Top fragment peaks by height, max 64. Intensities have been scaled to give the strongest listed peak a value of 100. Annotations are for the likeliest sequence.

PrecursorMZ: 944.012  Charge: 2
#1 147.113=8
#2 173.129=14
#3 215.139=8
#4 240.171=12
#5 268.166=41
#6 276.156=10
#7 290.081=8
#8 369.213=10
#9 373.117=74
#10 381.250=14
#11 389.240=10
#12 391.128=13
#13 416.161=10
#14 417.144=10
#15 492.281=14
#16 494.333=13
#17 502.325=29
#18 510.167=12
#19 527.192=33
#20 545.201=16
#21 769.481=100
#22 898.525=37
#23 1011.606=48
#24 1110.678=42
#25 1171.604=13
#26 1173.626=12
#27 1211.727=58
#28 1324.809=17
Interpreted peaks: {"y1+ +K": 147.113, "y2+ +E": 276.156, "y3+ +I": 389.240, "y4+ +I": 502.325, "y7+ +PAV": 769.481, "y8+ +E": 898.525, "y9+ +L": 1011.606, "y10+ +V": 1110.678, "y11+ +T": 1211.727, "y12+ +L": 1324.809, "b3+ +ENM(ox)": 391.128, "b3-H2O+": 373.117, "b5-H2O+": 545.201, "int TL": 215.139, "int PAV": 268.166, "int PAVI": 381.250, "int PAVII": 494.333}
Call: ENM(ox)ATLTVLEPAVIIEK
Assignment confidence: 0.99
Chemical formula: C83H143N19O28S; Explained intensity: 79%

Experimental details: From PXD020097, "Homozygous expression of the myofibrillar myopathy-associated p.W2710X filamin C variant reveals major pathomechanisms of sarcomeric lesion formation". This one is from Mus musculus. Sample details: material: soleus muscle fiber sarcoplasm, laser-microdissected; extract: tryptic digest. Digested with trypsin. Instrument = Q Exactive.